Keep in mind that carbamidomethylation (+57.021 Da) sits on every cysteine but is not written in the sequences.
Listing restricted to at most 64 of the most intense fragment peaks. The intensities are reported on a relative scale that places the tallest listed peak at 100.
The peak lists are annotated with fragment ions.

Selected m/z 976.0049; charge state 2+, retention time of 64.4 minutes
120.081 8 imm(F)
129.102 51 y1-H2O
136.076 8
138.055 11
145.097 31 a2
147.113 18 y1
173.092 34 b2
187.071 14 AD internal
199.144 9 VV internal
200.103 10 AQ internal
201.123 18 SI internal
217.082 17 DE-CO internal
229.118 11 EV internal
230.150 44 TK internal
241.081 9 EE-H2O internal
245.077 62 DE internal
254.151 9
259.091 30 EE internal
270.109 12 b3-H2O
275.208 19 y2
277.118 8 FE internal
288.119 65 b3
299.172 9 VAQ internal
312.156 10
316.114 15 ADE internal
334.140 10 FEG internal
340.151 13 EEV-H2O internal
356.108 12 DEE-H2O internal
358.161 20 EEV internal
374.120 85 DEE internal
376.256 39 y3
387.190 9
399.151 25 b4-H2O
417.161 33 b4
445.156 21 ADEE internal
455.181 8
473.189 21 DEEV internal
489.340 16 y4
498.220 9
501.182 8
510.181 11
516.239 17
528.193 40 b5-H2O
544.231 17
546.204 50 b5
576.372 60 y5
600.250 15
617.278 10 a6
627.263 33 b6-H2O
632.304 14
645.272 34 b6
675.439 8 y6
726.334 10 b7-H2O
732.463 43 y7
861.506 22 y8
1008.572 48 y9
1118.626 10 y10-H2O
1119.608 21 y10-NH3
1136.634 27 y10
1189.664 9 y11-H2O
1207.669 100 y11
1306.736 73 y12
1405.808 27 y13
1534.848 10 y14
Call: TADEEVVAQFEGVSITKK (very high, 99%)
Monoisotopic mass: 1949.9946 Da | Mass error: +0.3 ppm | Intensity explained: 91% | From protein: Lipoprotein, putative (TDE_2350, Q73K72) | Taxon: Treponema denticola | Observed mass: 1949.995 Da | Residues whose order the peaks leave open: T1-A2

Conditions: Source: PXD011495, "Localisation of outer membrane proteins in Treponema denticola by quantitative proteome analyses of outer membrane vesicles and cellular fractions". The sample was prepared from Treponema denticola ATCC 35405. The sample: strain: ATCC 35405. The proteins underwent trypsin digestion. The mass spectrometer used for acquisition was Q Exactive.